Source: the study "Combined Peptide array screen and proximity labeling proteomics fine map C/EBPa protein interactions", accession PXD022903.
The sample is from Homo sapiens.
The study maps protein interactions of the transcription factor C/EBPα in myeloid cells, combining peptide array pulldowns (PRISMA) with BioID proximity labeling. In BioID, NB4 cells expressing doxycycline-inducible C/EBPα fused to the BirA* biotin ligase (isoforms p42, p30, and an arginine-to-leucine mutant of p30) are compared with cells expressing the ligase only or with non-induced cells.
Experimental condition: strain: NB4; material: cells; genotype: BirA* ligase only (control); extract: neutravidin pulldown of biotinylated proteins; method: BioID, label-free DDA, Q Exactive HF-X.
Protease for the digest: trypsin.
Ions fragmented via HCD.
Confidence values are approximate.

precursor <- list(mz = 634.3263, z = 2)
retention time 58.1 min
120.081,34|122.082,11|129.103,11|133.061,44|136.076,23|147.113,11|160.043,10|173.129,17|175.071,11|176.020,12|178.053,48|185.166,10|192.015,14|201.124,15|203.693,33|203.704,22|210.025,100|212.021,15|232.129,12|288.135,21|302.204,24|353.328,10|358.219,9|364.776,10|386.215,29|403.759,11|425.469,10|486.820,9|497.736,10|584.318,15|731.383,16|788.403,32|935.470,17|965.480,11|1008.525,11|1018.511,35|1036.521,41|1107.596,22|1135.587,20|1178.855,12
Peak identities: 133.061 is y1 +N | 232.129 is y2 +V | 386.215 is b3 +RTQ | 584.318 is b5 +PT | 731.383 is b6 +F | 788.403 is b7 +G | 935.470 is b8 +F | 1036.521 is b9 +T | 1135.587 is b10 +V | 1018.511 is b9-18 | 358.219 is a3 | 1008.525 is a9 | 1107.596 is a10 | 120.081 is immonium F
Match: RTQPTFGFTVN
Match confidence: almost certain, 99%
Elemental formula: C57H86N16O17; Calculated mass: 1266.6357 Da; Precursor error: +1.9 ppm; Bond coverage: 7 of 10; Protein match: Avidin (AVD, P02701); Protein positions: 83-93; Taxon: Gallus gallus; Stretches of unproven order: R1-Q3, P4-T5